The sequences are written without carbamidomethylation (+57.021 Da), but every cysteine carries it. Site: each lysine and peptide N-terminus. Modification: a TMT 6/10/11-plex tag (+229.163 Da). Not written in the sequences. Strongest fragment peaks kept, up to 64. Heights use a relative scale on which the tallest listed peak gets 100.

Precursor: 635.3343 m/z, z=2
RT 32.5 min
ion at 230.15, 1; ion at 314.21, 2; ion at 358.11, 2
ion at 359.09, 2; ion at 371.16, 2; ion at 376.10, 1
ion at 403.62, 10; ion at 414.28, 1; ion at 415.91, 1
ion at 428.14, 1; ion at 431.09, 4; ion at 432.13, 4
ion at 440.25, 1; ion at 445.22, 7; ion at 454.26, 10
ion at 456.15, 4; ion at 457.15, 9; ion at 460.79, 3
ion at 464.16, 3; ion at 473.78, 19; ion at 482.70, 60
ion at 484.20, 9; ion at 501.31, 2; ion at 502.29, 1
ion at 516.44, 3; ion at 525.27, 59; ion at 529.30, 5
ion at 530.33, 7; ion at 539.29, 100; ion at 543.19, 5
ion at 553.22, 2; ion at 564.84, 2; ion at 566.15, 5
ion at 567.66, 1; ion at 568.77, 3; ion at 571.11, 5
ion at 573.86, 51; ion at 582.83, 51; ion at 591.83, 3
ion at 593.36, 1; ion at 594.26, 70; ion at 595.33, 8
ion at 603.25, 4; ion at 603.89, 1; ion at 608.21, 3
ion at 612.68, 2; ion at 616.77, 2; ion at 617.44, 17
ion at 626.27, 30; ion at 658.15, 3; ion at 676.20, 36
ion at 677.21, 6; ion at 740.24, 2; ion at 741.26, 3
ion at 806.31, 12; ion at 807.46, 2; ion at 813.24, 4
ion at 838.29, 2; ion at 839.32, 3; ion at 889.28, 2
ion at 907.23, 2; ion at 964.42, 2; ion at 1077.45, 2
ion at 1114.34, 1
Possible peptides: {"QVHPDTGISS": "very strong"}
Modifications: only the fixed ones
Intensity explained: 65%
Stretches of unproven order: P4-D5
Marked peaks:
ion at 230.15, 1 = ?; ion at 314.21, 2 = ?; ion at 358.11, 2 = b1
ion at 359.09, 2 = ?; ion at 371.16, 2 = ?; ion at 376.10, 1 = ?
ion at 403.62, 10 = b5++; ion at 414.28, 1 = ?; ion at 415.91, 1 = ?
ion at 428.14, 1 = ?; ion at 431.09, 4 = ?; ion at 432.13, 4 = ?
ion at 440.25, 1 = ?; ion at 445.22, 7 = ?; ion at 454.26, 10 = b6++
ion at 456.15, 4 = ?; ion at 457.15, 9 = b2; ion at 460.79, 3 = ?
ion at 464.16, 3 = y5; ion at 473.78, 19 = b7-H2O++; ion at 482.70, 60 = b7++
ion at 484.20, 9 = ?; ion at 501.31, 2 = ?; ion at 502.29, 1 = ?
ion at 516.44, 3 = ?; ion at 525.27, 59 = ?; ion at 529.30, 5 = ?
ion at 530.33, 7 = ?; ion at 539.29, 100 = b8++; ion at 543.19, 5 = ?
ion at 553.22, 2 = ?; ion at 564.84, 2 = ?; ion at 566.15, 5 = a3
ion at 567.66, 1 = ?; ion at 568.77, 3 = ?; ion at 571.11, 5 = ?
ion at 573.86, 51 = ?; ion at 582.83, 51 = b9++; ion at 591.83, 3 = ?
ion at 593.36, 1 = ?; ion at 594.26, 70 = b3; ion at 595.33, 8 = b3 13C
ion at 603.25, 4 = ?; ion at 603.89, 1 = ?; ion at 608.21, 3 = ?
ion at 612.68, 2 = ?; ion at 616.77, 2 = ?; ion at 617.44, 17 = ?
ion at 626.27, 30 = precursor-H2O++; ion at 658.15, 3 = y7-H2O; ion at 676.20, 36 = y7
ion at 677.21, 6 = y7 13C; ion at 740.24, 2 = ?; ion at 741.26, 3 = ?
ion at 806.31, 12 = b5; ion at 807.46, 2 = b5 13C; ion at 813.24, 4 = y8
ion at 838.29, 2 = ?; ion at 839.32, 3 = ?; ion at 889.28, 2 = ?
ion at 907.23, 2 = b6; ion at 964.42, 2 = ?; ion at 1077.45, 2 = b8
ion at 1114.34, 1 = ?

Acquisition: This one is from Mus musculus. Sample conditions: material: jejunal tissue. Enzyme used for proteolysis: trypsin. Fragmentation by CID; spectra measured on Orbitrap Fusion Lumos. Fragment masses are of low resolution, good to about 0.5 m/z.